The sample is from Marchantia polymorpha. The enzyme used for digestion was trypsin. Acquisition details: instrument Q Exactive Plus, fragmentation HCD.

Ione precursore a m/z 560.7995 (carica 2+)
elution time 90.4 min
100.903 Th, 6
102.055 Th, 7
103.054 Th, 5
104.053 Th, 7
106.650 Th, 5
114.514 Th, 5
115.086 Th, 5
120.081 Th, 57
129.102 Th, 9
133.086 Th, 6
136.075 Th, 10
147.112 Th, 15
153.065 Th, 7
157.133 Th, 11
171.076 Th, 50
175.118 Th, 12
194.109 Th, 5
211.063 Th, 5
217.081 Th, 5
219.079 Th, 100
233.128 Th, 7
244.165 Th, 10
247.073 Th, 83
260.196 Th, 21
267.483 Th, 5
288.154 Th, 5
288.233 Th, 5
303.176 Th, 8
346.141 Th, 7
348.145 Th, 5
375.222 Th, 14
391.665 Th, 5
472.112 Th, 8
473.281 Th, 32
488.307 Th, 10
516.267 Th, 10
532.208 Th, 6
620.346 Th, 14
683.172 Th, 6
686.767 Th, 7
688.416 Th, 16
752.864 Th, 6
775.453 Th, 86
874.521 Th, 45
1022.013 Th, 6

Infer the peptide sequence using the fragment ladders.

Precursor neutral mass is 1119.584 Da (m/z 560.7995, charge state 2+).

y series, C-terminal end first, starting from the mass of water plus a proton (19.018):
y1 147.112: +128.094 = K
y2 260.196: +113.084 = L/I
y3 375.222: +115.026 = D
y4 488.307: +113.085 = L/I
y6 688.416: +200.109 = a gap that may be L/I + S, or T + V (this step gives no order)
y7 775.453: +87.037 = S
y8 874.521: +99.068 = V
MH+ minus the last y ion: 246.07 = a gap that may be D + M (this step gives no order)

In the b series, reading runs from the N-terminus and begins at a proton (1.007):
b2 247.073: +246.066 = a gap that may be D + M (this step gives no order)
b3 346.141: +99.068 = V

Partial sequence: [246.066 Da]VS[200.109 Da]LDLK. I and L are not distinguished.

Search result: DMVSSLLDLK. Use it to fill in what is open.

DM weighs 246.067, for the gap of 246.066.
SL weighs 200.116, for the gap of 200.109.
Whole peptide: calculated 1119.585 Da, measured 1119.584.

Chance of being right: 0.99
Peak annotations: 104.053 -> immonium M; 129.102 -> y1-18; 147.112 -> y1; 219.079 -> a2; 247.073 -> b2; 260.196 -> y2; 288.154 -> int. SSL; 346.141 -> b3; 375.222 -> y3; 488.307 -> y4; 688.416 -> y6; 775.453 -> y7; 874.521 -> y8